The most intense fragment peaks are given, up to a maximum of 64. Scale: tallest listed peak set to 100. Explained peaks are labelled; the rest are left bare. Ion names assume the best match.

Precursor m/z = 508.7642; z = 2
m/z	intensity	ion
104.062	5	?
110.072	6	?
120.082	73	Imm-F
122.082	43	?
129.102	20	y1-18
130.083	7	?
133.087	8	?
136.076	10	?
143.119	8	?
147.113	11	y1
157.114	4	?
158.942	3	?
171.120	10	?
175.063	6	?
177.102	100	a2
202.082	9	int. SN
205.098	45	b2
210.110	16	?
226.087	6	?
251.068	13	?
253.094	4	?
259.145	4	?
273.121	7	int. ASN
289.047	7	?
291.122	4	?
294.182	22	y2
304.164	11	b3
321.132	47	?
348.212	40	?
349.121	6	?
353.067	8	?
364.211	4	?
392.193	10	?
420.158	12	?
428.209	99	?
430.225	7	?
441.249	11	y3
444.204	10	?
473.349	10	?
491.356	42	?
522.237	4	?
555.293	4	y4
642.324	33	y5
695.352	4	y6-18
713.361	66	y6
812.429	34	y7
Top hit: GFVASNFFK
Conf.: 99%
Competing matches: n/a
Modified residues: none
Theoretical neutral mass: 1015.5127 Da
Bond coverage: 7 of 8
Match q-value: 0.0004
Precursor neutral mass: 1015.514 Da
Order taken from the database: G1-F2

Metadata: This one is from Paramecium tetraurelia. The study examines the role of the Spt4-Spt5 elongation complex in germline non-coding transcription during meiosis in Paramecium tetraurelia. Cells expressing 3xFLAG-tagged Spt4mB or Spt5m, and control cells, were harvested at the start of the sexual cycle, and anti-FLAG pull-downs were analysed by mass spectrometry to identify interacting proteins. Recorded for this sample: material: whole-cell extract; time: beginning of sexual cycle (meiosis); medium: WGP medium, then starved; extract: anti-FLAG immunoprecipitate. Protease: trypsin. Acquired on Q Exactive.